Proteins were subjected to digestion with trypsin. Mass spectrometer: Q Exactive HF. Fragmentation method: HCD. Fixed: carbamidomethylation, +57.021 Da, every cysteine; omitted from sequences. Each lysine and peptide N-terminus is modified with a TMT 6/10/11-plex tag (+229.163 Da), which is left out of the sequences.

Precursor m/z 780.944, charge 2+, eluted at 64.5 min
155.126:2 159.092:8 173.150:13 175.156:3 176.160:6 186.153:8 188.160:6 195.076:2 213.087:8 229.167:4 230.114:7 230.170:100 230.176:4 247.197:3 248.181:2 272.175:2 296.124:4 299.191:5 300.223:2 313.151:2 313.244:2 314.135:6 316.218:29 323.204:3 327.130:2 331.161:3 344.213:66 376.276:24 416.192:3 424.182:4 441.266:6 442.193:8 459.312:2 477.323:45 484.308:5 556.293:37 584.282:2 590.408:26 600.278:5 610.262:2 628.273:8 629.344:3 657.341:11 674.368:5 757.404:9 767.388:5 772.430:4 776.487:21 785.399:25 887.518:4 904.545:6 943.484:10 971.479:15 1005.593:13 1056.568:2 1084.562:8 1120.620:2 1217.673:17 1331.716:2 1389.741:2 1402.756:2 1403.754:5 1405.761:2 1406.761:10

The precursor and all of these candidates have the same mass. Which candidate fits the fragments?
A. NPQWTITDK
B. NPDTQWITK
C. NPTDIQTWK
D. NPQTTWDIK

B = NPDTQWITK. Matched b and y ions by option: 5 for A, 15 for B, 7 for C and 5 for D.

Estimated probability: 99%
Assignments: [(230.170, "whole tag"), (344.213, "b(1)+"), (477.323, "y(2)+"), (556.293, "b(3)+"), (316.218, "a(1)+"), (590.408, "y(3)+"), (785.399, "b(5)+"), (376.276, "y(1)+"), (776.487, "y(4)+"), (1217.673, "y(8)+"), (971.479, "b(6)+"), (1005.593, "y(6)+"), (657.341, "b(4)+"), (943.484, "a(6)+"), (757.404, "a(5)+"), (213.087, "internal PD"), (442.193, "internal PDTQ"), (628.273, "internal PDTQW"), (1084.562, "b(7)+"), (159.092, "imm(W)"), (230.114, "internal TQ"), (314.135, "internal PDT"), (441.266, "b(2)+"), (904.545, "y(5)+"), (767.388, "b(5)-H2O+"), (887.518, "y(5)-NH3+"), (772.430, "prec-NH3++"), (296.124, "internal PDT-H2O"), (416.192, "internal TQW"), (629.344, "a(4)+"), (1120.620, "y(7)+"), (1056.568, "a(7)+"), (459.312, "y(2)-H2O+")]